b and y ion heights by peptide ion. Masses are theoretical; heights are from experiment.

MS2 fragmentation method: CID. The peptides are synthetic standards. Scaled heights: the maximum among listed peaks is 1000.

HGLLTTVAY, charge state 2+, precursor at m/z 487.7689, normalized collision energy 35
182.08=458 "y1"|195.09=2 "b2"
211.13=2 "b4^2+"|253.12=395 "y2"
308.17=2 "b3"|312.18=5 "b6^2+"
361.71=186 "b7^2+"|397.23=956 "b8^2+"
421.26=25 "b4"|453.23=42 "y4"
522.30=29 "b5"|554.28=22 "y5"
623.35=42 "b6"|667.37=3 "y6"
722.42=693 "b7"|780.45=1 "y7"
793.46=1000 "b8"|837.47=5 "y8"

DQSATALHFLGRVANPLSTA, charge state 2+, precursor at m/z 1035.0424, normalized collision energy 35
331.12=14 "b3"|391.22=5 "y4"
402.16=10 "b4"|488.27=450 "y5"
493.27=15 "y10^2+"|503.21=14 "b5"
571.29=16 "b11^2+"|574.25=61 "b6"
602.31=126 "y6"|623.35=16 "y12^2+"
649.34=45 "b12^2+"|673.35=45 "y7"
687.33=72 "b7"|698.87=67 "b13^2+"
734.39=182 "b14^2+"|748.42=16 "y14^2+"
772.42=30 "y8"|791.41=821 "b15^2+"
824.39=248 "b8"|834.47=83 "y16^2+"
839.94=233 "b16^2+"|869.98=46 "y17^2+"
896.48=1000 "b17^2+"|913.50=108 "y18^2+"
928.52=275 "y9"|939.99=619 "b18^2+"
971.46=338 "b9"|977.53=494 "y19^2+"
985.54=435 "y10"|990.52=470 "b19^2+"

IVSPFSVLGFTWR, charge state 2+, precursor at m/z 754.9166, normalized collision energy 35
213.16=6 "b2"|300.19=42 "b3"
361.20=24 "y2"|390.21=8 "y6^2+"
397.24=10 "b4"|462.25=59 "y3"
483.26=21 "y8^2+"|544.31=35 "b5"
605.32=554 "y10^2+"|609.31=59 "y4"
631.34=63 "b6"|648.84=1000 "y11^2+"
666.34=187 "y5"|698.37=39 "y12^2+"
730.41=143 "b7"|779.42=296 "y6"
843.50=81 "b8"|878.49=85 "y7"
900.52=65 "b9"|965.52=67 "y8"
1047.59=49 "b10"|1112.59=17 "y9"
1148.64=21 "b11"|1209.64=153 "y10"
1296.67=147 "y11"|1334.71=27 "b12"
1395.74=2 "y12"

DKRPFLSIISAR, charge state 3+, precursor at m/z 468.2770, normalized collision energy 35
167.10=1 "y3^2+"|175.12=39 "y1"
223.64=39 "y4^2+"|244.13=9 "b2"
246.16=61 "y2"|249.15=3 "b4^2+"
280.18=43 "y5^2+"|322.68=17 "b5^2+"
323.70=8 "y6^2+"|333.19=497 "y3"
379.22=277 "b6^2+"|380.24=30 "y7^2+"
400.23=60 "b3"|422.74=206 "b7^2+"
446.27=1000 "y4"|479.28=181 "b8^2+"
497.28=4 "b4"|502.30=20 "y9^2+"
535.82=133 "b9^2+"|559.36=231 "y5"
579.34=75 "b10^2+"|580.35=82 "y10^2+"
614.86=6 "b11^2+"|644.35=38 "b5"
644.40=38 "y11^2+"|646.39=327 "y6"
757.44=151 "b6"|759.47=31 "y7"
844.47=55 "b7"|906.54=1 "y8"
957.55=57 "b8"|1003.59=1 "y9"
1070.64=1 "b9"

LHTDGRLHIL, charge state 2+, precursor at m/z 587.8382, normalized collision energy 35
245.19=30 "y2"|251.15=402 "b2"
326.22=29 "y5^2+"|352.20=52 "b3"
382.24=34 "y3"|397.22=13 "b7^2+"
412.24=11 "y7^2+"|465.75=488 "b8^2+"
467.22=95 "b4"|495.33=57 "y4"
522.29=1000 "b9^2+"|524.25=105 "b5"
531.30=379 "y9^2+"|651.43=10 "y5"
680.35=43 "b6"|708.45=139 "y6"
793.43=79 "b7"|823.48=122 "y7"
924.53=598 "y8"|930.49=92 "b8"
1043.57=6 "b9"|1061.59=6 "y9"

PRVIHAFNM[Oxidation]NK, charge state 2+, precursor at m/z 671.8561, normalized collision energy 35
254.16=162 "b2"|261.16=113 "y2"
302.19=20 "b5^2+"|335.15=12 "y5^2+"
353.23=82 "b3"|370.67=14 "y6^2+"
408.19=103 "y3"|411.24=40 "b7^2+"
439.20=40 "y7^2+"|466.31=533 "b4"
468.26=113 "b8^2+"|522.23=234 "y4"
541.78=294 "b9^2+"|545.28=35 "y9^2+"
598.80=1000 "b10^2+"|603.37=869 "b5"
623.33=172 "y10^2+"|674.41=110 "b6"
740.34=371 "y6"|821.48=589 "b7"
877.40=355 "y7"|935.52=311 "b8"
990.48=106 "y8"|1082.56=175 "b9"
1089.55=127 "y9"|1196.60=142 "b10"
1245.65=3 "y10"

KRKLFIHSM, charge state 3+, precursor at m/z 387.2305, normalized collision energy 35
143.11=31 "b2^2+"|150.06=131 "y1"
207.15=25 "b3^2+"|237.09=214 "y2"
244.12=7 "y4^2+"|263.69=46 "b4^2+"
285.20=29 "b2"|317.65=25 "y5^2+"
337.23=163 "b5^2+"|374.15=63 "y3"
374.20=63 "y6^2+"|393.77=8 "b6^2+"
413.30=40 "b3"|462.30=604 "b7^2+"
487.23=73 "y4"|505.82=1000 "b8^2+"
526.38=7 "b4"|634.30=36 "y5"
673.45=10 "b5"|747.39=12 "y6"
786.53=14 "b6"

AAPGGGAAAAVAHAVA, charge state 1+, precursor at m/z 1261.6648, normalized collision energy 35
397.22=2 "y4"|411.20=22 "b6"
468.26=9 "y5"|482.24=21 "b7"
553.27=52 "b8"|567.32=19 "y6"
624.31=52 "b9"|638.36=34 "y7"
695.35=56 "b10"|709.40=17 "y8"
780.44=17 "y9"|794.42=167 "b11"
851.47=7 "y10"|865.45=110 "b12"
908.49=16 "y11"|965.52=19 "y12"
1002.51=420 "b13"|1022.54=25 "y13"
1073.55=792 "b14"|1119.59=438 "y14"
1172.62=1000 "b15"|1190.63=12 "y15"

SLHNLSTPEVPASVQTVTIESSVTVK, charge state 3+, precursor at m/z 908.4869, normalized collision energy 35
267.17=3 "y5^2+"|310.68=3 "y6^2+"
338.18=15 "b3"|347.23=174 "y3"
375.21=9 "y7^2+"|377.20=11 "b7^2+"
446.30=101 "y4"|452.23=27 "b4"
490.25=22 "b9^2+"|531.81=4 "y10^2+"
533.33=337 "y5"|539.78=75 "b10^2+"
565.31=54 "b5"|582.33=29 "y11^2+"
588.31=32 "b11^2+"|620.36=550 "y6"
623.82=56 "b12^2+"|646.36=70 "y12^2+"
652.34=33 "b6"|667.34=77 "b13^2+"
716.88=166 "b14^2+"|739.41=20 "y14^2+"
749.40=1000 "y7"|753.39=216 "b7"
780.90=149 "b15^2+"|823.45=821 "y16^2+"
850.44=37 "b8"|862.49=474 "y8"
872.99=321 "y17^2+"|937.51=5 "y18^2+"
963.54=865 "y9"|979.48=576 "b9"
988.03=413 "b19^2+"|1036.56=13 "y20^2+"
1062.60=346 "y10"|1078.55=661 "b10"
1080.08=360 "y21^2+"|1163.65=304 "y11"
1175.61=23 "b11"|1239.64=132 "b24^2+"
1246.64=77 "b12"|1291.71=286 "y12"
1318.71=4 "y25^2+"|1333.67=30 "b13"
1432.74=54 "b14"|1477.81=23 "y14"
1548.85=6 "y15"|1560.80=11 "b15"
1645.90=78 "y16"|1661.85=4 "b16"

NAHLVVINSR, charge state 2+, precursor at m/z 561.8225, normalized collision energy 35
175.12=3 "y1"|186.09=3 "b2"
262.15=9 "y2"|268.15=1 "b5^2+"
294.68=1 "y5^2+"|317.69=1 "b6^2+"
323.15=135 "b3"|344.21=1 "y6^2+"
374.23=1 "b7^2+"|376.19=51 "y3"
431.25=2 "b8^2+"|436.23=158 "b4"
469.28=1000 "y8^2+"|474.77=3 "b9^2+"
489.28=113 "y4"|504.80=49 "y9^2+"
535.30=183 "b5"|588.35=311 "y5"
634.37=69 "b6"|687.41=567 "y6"
747.45=34 "b7"|800.50=373 "y7"
861.49=8 "b8"|937.56=37 "y8"
948.53=4 "b9"|1008.59=1 "y9"

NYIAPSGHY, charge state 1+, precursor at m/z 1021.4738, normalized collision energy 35
278.11=1 "b2"|319.14=46 "y2"
376.16=49 "y3"|391.20=23 "b3"
462.23=15 "b4"|463.19=31 "y4"
559.29=15 "b5"|560.25=1000 "y5"
631.28=452 "y6"|646.32=5 "b6"
703.34=15 "b7"|744.37=144 "y7"
840.40=332 "b8"|907.43=61 "y8"